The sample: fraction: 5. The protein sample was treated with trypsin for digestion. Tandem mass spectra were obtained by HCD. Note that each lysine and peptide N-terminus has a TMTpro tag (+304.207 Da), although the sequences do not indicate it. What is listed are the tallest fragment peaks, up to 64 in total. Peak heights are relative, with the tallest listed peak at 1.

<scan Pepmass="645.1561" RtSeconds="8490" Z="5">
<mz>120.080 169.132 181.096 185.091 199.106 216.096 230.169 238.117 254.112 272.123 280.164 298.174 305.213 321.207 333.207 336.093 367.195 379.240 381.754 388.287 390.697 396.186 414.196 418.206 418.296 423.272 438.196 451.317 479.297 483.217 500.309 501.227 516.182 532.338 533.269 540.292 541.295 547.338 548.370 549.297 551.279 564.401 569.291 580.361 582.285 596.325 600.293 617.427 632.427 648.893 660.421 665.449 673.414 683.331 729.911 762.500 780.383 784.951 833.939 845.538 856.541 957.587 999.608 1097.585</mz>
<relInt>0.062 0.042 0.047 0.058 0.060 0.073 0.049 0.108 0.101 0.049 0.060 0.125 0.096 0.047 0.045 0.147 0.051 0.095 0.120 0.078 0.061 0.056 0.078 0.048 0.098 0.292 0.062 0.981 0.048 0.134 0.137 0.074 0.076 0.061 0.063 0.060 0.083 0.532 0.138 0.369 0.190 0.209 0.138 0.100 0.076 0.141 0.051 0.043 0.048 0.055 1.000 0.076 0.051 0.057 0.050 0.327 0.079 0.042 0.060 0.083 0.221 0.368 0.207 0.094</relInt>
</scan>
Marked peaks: int TP-H2O 181.096, int PS 185.091, int TP 199.106, int SQ 216.096, int PSS-H2O 254.112, int PSS 272.123, int PVT-H2O 280.164, int PVT 298.174, whole tag 305.213, int PGT[Phospho] 336.093, y4++ 381.754, int PTSQ 414.196, b1 418.296, y5-H3PO4++ 423.272, y1 451.317, y7-H3PO4++ 500.309, int PTSQS 501.227, y7-H2O++ 540.292, b2 547.338, y7++ 549.297, y2 564.401, int PSSPSI 569.291, int PTSQSV 600.293, a3 632.427, y10-H3PO4++ 648.893, b3 660.421, y3 665.449, y4 762.500, y5-H3PO4 845.538, b5 856.541, b6 957.587, y7-H3PO4 999.608, y7 1097.585
Sequences that fit: {"IEIPVTPTSQSVPSSPSIPGT[Phospho]PTLK": "99%"}
Modifications: phosphorylation on T21 | Theoretical neutral mass: 3220.7493 Da | Mass error: -1.6 ppm | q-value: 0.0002 | Residues the ladder does not order: P4-V5, P7-I18, P19-T21